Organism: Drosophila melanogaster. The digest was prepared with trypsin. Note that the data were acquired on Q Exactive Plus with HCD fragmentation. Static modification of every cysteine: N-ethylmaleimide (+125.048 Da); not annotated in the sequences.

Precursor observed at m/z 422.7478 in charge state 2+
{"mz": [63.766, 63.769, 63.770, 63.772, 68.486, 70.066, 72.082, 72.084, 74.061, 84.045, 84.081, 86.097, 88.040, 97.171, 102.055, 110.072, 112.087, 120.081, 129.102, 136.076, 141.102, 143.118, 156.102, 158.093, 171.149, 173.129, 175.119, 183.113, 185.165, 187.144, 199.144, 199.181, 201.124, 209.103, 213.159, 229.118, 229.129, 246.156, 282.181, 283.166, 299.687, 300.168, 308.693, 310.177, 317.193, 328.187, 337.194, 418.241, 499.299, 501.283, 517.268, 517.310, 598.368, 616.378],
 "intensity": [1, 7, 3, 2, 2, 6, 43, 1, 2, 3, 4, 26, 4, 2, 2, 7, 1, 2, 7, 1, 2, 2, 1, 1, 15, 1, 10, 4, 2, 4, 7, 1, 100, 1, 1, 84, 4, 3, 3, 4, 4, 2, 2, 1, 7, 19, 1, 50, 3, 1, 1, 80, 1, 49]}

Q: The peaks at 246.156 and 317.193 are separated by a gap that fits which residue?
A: Gap 71.037: alanine (A), residue mass 71.037.

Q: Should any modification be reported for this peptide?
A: No, none.

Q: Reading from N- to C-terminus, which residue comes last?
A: Arginine, i.e. R.

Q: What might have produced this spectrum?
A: DLVVTAAR
ID confidence: 0.99

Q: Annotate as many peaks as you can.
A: y1 at 175.12, y2 at 246.16, y3 at 317.19, y4 at 418.24, y5 at 517.31, y6 at 616.38, y6++ at 308.69, b2 at 229.12, b3 at 328.19, y1-NH3 at 158.09, y2-NH3 at 229.13, y3-NH3 at 300.17, y5-H2O at 499.30, y6-H2O at 598.37, y6-H2O++ at 299.69, b3-H2O at 310.18, a1 at 88.04, a2 at 201.12, int. VV-CO at 171.15, int. LV-CO at 185.17, int. VV at 199.14, int. LV at 213.16, imm V at 72.08, imm T at 74.06, imm L/I at 86.10, imm R-NH3 at 112.09

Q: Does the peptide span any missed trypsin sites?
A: None were missed.

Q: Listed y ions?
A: y1, y2, y3, y4, y5 and y6.

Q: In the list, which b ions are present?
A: b2 and b3.